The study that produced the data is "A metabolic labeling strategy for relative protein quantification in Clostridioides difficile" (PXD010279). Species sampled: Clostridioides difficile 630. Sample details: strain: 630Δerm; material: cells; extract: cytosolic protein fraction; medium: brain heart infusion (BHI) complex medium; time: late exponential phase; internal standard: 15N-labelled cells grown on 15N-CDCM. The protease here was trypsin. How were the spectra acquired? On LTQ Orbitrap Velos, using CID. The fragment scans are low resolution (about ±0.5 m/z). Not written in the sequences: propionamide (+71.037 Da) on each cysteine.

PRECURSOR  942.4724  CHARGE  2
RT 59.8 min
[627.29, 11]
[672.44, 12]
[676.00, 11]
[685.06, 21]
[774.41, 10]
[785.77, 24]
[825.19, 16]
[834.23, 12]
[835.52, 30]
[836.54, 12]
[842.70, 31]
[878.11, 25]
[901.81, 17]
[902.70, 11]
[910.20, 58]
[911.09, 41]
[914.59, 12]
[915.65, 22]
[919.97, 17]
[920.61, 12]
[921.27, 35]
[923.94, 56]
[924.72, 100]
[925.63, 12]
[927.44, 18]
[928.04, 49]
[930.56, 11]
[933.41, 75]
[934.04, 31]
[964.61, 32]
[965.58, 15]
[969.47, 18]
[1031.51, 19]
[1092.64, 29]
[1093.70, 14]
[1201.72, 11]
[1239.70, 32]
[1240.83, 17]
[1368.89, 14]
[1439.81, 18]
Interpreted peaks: 672.44 is y6, 835.52 is y7 +Y, 964.61 is y8 +E, 1092.64 is y9 +K, 1239.70 is y10 +F, 1368.89 is y11 +E, 685.06 is y11^2+, 842.70 is y14^2+ +LSD, 878.11 is y15^2+ +A, 920.61 is b8, 1439.81 is b12, 676.00 is y11-H2O^2+, 627.29 is b6-H2O, 774.41 is b7-H2O, 1031.51 is b9-H2O, 933.41 is precursor-H2O^2+, 836.54 is y7 13C, 965.58 is y8 13C, 1093.70 is y9 13C, 1240.83 is y10 13C
Match: EALSDEFKEYQVQVAK, 99%
Formula: C84H130N20O29 | Error: -0.5 ppm | Explained intensity: 43% | Backbone bonds with an ion: 9 of 15 | Measured neutral mass: 1882.930 Da | Order not fixed by the main ion series: L3-D5, Q11-V12, Q13-K16